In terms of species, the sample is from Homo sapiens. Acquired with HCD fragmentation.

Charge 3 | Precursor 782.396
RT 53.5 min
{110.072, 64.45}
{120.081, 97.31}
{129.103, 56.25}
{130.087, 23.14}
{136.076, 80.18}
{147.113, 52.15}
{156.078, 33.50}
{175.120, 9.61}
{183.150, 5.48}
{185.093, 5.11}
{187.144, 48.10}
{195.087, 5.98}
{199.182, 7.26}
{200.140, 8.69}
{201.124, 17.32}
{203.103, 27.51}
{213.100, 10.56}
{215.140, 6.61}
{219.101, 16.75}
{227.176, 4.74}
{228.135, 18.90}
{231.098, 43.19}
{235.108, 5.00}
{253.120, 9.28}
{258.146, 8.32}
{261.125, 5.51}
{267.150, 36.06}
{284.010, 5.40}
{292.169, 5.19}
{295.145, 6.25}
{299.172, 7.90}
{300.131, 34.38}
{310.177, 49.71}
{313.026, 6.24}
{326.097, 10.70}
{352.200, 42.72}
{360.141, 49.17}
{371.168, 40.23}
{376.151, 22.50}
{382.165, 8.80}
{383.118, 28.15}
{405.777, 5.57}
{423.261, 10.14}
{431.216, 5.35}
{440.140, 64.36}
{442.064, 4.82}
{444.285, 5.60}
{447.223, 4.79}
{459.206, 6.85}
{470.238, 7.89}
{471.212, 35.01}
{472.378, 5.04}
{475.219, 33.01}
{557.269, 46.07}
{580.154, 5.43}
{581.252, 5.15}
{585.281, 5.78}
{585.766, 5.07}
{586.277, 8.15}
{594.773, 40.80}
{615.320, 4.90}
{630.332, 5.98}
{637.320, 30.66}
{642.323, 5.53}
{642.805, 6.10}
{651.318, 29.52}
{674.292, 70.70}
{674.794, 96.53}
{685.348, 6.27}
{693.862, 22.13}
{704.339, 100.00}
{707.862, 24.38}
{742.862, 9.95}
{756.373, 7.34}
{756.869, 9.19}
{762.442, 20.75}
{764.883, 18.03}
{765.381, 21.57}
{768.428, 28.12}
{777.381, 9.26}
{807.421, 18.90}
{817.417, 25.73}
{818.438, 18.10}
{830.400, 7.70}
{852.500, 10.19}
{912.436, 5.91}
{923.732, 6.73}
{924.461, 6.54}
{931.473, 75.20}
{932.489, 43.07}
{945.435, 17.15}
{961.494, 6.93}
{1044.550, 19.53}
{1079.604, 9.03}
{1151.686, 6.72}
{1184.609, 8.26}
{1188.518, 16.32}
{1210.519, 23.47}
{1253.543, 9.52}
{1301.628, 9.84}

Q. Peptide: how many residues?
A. 21 residues.

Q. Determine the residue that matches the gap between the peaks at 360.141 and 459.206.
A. A difference of 99.065 is observed; it matches valine (V), residue mass 99.068.

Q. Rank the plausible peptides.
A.
- TEEVKQDKDDIINIFSVASGH (confidence 99%)

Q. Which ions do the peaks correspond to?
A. 110.07 imm. H, 120.08 imm. F, 156.08 y1, 195.09 y2-H2O, 203.10 a2, 213.10 y2, 231.10 b2, 258.15 int SVA, 300.13 y3, 360.14 b3, 371.17 y4, 431.22 a4, 459.21 b4, 470.24 y5, 557.27 y6, 585.77 b10-H2O^2, 594.77 b10^2, 642.81 b11-NH3^2, 651.32 b11^2, 685.35 y13-H2O^2, 704.34 y7, 707.86 b12^2, 756.37 b13-NH3^2, 756.87 b13-NH3^2 isotope, 764.88 b13^2, 765.38 b13^2 isotope, 817.42 y8, 830.40 b7, 931.47 y9, 1044.55 y10, 1301.63 b11

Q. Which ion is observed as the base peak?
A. The ion observed at m/z 704.339 is y7. It represents the last 7 residues (FSVASGH), charge 1+.

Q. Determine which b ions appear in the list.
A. b2, b3, b4, b7, b10, b11, b12 and b13.

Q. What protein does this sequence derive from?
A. UDP-glucose:glycoprotein glucosyltransferase 1 (UGGT1, Q9NYU2), residues 1245 to 1265.

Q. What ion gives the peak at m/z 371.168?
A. m/z 371.168 is labelled y4, which refers to the last 4 residues (ASGH), charge 1+.